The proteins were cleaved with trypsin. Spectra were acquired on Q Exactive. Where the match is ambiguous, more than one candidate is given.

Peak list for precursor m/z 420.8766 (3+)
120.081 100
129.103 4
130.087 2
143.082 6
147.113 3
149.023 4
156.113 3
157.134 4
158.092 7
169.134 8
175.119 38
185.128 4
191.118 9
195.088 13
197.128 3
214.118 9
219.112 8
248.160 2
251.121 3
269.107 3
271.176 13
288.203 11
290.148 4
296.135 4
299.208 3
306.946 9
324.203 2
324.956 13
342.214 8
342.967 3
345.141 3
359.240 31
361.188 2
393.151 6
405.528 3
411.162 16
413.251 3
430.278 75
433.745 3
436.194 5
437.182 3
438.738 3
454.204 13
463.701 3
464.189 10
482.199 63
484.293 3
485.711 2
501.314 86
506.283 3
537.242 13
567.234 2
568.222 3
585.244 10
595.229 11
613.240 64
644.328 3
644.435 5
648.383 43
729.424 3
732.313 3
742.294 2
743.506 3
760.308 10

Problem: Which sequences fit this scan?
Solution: HGTDAMFAAALR
Certainty: 99%
Lower-ranked matches: n/a

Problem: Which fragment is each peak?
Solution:
mz,ion
120.081,Imm-F
501.314,y5
430.278,y4
613.240,b6
482.199,b5
648.383,y6
175.119,y1
359.240,y3
411.162,b4
195.088,b2
271.176,y2-NH3
454.204,a5
595.229,b6-H2O
288.203,y2
760.308,b7
464.189,b5-H2O
585.244,a6
191.118,internal FA-CO
214.118,internal AAA
219.112,internal FA
342.214,y3-NH3
158.092,y1-NH3
143.082,internal AA
393.151,b4-H2O
290.148,internal FAA
157.134,internal AL-CO
185.128,internal AL
296.135,b3
345.141,internal GTDA
413.251,y4-NH3
732.313,a7
484.293,y5-NH3
742.294,b7-H2O
361.188,internal FAAA

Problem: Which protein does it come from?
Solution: Putative methyltransferase Rv1407 (Rv1407, P9WGX3), residues 443 to 454.

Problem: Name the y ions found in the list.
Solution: y1, y2, y3, y4, y5 and y6.